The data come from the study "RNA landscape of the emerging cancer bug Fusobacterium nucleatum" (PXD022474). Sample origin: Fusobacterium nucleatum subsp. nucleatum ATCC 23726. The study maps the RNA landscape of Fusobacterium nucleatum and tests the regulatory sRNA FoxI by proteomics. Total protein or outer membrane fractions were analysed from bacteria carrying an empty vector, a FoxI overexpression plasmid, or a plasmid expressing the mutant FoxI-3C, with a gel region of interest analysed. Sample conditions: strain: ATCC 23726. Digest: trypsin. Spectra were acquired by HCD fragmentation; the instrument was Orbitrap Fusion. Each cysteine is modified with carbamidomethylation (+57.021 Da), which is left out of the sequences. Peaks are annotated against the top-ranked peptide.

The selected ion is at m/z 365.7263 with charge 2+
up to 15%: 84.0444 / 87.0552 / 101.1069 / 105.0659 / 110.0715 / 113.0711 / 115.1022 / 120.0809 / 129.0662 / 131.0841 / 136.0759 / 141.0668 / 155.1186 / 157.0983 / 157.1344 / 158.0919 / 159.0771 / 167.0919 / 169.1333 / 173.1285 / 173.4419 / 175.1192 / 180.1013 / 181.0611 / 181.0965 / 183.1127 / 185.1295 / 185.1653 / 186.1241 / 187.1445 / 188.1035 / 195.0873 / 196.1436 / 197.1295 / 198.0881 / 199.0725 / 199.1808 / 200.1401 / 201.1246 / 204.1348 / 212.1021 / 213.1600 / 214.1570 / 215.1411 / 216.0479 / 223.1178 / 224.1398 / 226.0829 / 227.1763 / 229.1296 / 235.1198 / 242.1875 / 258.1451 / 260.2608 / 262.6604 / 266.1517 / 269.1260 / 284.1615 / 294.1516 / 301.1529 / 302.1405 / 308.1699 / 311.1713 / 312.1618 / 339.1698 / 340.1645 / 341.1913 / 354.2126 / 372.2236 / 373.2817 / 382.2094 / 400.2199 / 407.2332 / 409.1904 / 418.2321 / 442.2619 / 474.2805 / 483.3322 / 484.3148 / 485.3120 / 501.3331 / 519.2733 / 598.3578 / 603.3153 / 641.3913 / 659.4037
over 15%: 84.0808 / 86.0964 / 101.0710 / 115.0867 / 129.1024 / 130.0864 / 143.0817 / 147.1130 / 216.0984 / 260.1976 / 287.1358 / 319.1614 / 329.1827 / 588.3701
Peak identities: 147.1130 y1 +K; 260.1976 y2 +L; 373.2817 y3 +I; 588.3701 y5 +SQ; 659.4037 y6 +A; 143.0817 b2 +AA; 129.1024 y1-H2O; 130.0864 y1-NH3; 242.1875 y2-H2O; 483.3322 y4-H2O; 484.3148 y4-NH3; 641.3913 y6-H2O; 212.1021 b3-H2O; 340.1645 b4-H2O; 115.0867 a2; 269.1260 int. ASQ-H2O; 287.1358 int. ASQ; 311.1713 int. SQI-H2O; 329.1827 int. SQI; 400.2199 int. ASQI; 84.0444 Imm-Q-NH3; 84.0808 Imm-K-NH3; 86.0964 Imm-L/I; 101.0710 Imm-Q; 101.1069 Imm-K
Candidates, best first:
1) AASQILK (99%)
Mods: none
Calculated mass: 729.4385 Da
Mass error: -0.6 ppm
Backbone bonds with an ion: 5 of 6
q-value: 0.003
Protein's organism: Fusobacterium nucleatum
Order taken from the database: S3-Q4